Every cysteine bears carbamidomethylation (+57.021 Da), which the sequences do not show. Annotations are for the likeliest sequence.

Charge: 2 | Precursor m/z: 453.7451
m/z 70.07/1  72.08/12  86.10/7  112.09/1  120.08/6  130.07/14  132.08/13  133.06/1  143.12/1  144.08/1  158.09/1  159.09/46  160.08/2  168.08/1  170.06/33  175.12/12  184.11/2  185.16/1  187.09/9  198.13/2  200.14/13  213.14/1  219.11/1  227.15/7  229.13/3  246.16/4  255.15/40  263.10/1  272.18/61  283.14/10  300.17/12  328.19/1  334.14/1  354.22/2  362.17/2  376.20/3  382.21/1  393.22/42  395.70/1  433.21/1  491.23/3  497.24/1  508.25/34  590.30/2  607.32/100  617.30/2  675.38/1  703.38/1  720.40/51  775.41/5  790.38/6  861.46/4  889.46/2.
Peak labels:
ion	m/z
y1+ +R	175.12
y2+ +A	246.16
y3+ +F	393.22
y4+ +D	508.25
y5+ +V	607.32
y6+ +L	720.40
b2+ +WL	300.17
y1-NH3+	158.09
y2-NH3+	229.13
y3-NH3+	376.20
y4-NH3+	491.23
y5-NH3+	590.30
y6-NH3+	703.38
a2+	272.18
FA internal	219.11
DF internal	263.10
LVD internal	328.19
DFA internal	334.14
VDF internal	362.17
Imm-V	72.08
Imm-L/I	86.10
Imm-R-NH3	112.09
Imm-F	120.08
Imm-W	159.09
Assignment: WLVDFAR
Certainty: 0.99
Share of listed intensity explained: 69%; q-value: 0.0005; Organism: Pseudomonas aeruginosa; Stretches of unproven order: none

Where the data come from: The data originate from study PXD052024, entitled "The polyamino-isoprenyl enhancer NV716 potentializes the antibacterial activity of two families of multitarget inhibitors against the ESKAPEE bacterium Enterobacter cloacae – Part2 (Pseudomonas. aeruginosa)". The biological source of the sample is Pseudomonas aeruginosa BWHPSA046. Target proteins of the cyclophostin/cyclipostin analog inhibitor probe CyC32yne were captured from a total lysate of Pseudomonas aeruginosa PAO1 by click-chemistry activity-based protein profiling. Probe-treated lysate was compared with a DMSO control lysate by label-free proteomics. The sample: strain: PAO1; material: total cell lysate; extract: streptavidin enrichment of desthiobiotin-clicked proteins. Proteins were proteolysed with trypsin. The instrument used was Q Exactive Plus. Fragments with a clear isotope pattern were recalculated as singly charged ions.